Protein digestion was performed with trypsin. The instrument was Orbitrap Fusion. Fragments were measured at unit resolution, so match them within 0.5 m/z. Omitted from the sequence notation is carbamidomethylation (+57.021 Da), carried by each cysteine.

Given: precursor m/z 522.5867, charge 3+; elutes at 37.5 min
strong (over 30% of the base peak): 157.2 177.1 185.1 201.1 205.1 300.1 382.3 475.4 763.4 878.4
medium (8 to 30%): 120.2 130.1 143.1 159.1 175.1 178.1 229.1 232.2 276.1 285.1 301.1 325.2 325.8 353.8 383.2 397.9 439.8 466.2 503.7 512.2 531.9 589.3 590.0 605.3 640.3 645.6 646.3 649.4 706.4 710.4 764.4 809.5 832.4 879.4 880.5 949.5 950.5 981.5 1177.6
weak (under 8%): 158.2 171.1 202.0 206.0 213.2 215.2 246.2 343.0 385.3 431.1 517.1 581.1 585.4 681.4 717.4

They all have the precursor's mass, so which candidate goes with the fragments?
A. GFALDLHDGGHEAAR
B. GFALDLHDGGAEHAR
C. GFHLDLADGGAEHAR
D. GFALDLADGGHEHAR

GFALDLADGGHEHAR (D).

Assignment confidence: 99%
Annotated peaks:
imm F	120.2
y1-H2O+	157.2
y1+	175.1
a2+	177.1
b2+	205.1
y2-NH3+	229.1
y2+	246.2
b3+	276.1
y5++	325.2
y6++	353.8
y7++	382.3
y3+	383.2
y8++	439.8
y9-H2O++	466.2
y9++	475.4
y14+++	503.7
y4+	512.2
y10++	531.9
y11++	589.3
y5+	649.4
y13++	681.4
y6+	706.4
y7+	763.4
y7+ iso1	764.4
y8+	878.4
y8+ iso1	879.4
y9+	949.5
y9+ iso1	950.5
y11+	1177.6